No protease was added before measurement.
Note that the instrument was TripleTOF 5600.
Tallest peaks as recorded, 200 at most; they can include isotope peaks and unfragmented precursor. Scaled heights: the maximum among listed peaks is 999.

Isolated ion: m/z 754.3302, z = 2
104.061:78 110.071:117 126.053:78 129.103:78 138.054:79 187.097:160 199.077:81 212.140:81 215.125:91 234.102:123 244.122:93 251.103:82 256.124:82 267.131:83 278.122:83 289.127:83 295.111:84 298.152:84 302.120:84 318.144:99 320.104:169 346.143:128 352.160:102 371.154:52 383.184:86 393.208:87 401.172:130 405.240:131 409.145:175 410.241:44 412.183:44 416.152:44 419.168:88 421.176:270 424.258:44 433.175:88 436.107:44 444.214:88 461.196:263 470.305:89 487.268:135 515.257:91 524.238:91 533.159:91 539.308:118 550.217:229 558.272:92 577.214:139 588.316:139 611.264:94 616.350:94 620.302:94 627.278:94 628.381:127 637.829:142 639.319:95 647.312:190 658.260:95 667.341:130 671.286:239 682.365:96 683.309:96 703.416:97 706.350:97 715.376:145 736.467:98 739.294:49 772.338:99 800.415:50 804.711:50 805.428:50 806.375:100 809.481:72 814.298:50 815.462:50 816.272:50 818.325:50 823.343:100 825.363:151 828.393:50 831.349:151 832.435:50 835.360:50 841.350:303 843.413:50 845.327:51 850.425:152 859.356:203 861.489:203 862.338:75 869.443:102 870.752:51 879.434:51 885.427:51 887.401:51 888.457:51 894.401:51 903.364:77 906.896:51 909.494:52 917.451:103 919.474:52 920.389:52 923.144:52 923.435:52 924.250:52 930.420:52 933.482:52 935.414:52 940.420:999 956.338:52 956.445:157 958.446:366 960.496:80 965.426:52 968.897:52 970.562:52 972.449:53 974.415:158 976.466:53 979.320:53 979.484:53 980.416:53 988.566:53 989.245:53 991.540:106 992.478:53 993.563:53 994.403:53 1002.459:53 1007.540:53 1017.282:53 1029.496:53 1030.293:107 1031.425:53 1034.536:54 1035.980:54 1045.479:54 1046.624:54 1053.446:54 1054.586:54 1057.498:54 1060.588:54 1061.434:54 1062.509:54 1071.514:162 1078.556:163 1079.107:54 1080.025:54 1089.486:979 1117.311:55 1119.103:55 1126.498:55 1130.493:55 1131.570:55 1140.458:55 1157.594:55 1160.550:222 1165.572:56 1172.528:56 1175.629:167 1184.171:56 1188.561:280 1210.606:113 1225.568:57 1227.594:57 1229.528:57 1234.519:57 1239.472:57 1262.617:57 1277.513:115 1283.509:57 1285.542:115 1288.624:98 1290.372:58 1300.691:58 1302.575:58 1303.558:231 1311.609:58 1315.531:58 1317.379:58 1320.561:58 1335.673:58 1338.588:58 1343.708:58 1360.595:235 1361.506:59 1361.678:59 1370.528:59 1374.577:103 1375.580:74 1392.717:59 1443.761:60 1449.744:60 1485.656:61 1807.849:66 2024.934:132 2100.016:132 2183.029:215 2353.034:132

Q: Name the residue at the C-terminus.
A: Glutamate, E.

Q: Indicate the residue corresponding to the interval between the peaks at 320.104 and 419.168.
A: A difference of 99.064 is observed; it matches valine (V), residue mass 99.068.

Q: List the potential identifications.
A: DPAHSYTSVMVDGE [99%]

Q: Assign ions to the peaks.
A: b9-H2O at 940.42, b10 at 1089.49, b9 at 958.45, b8-H2O at 841.35, b11 at 1188.56, b4 at 421.18, b6 at 671.29, b13 at 1360.60, b12 at 1303.56, y5 at 550.22, a11 at 1160.55, b8 at 859.36, y3 at 320.10, y4-H2O at 401.17, internal MVD at 346.14, H immonium at 110.07, b12-H2O at 1285.54, y12-H2O at 1277.51, y13-H2O at 1374.58, internal SVM at 318.14, b7 at 772.34, y4 at 419.17, a3 at 256.12, y13-H2O M+1 at 1375.58

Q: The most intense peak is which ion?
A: m/z 940.420 is identified as b9-H2O, representing the first 9 residues (DPAHSYTSV), charge 1+ after loss of water.

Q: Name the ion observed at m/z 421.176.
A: The ion at m/z 421.176 is b4, corresponding to the first 4 residues (DPAH), charge 1+.

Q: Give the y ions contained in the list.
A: y3, y4 and y5.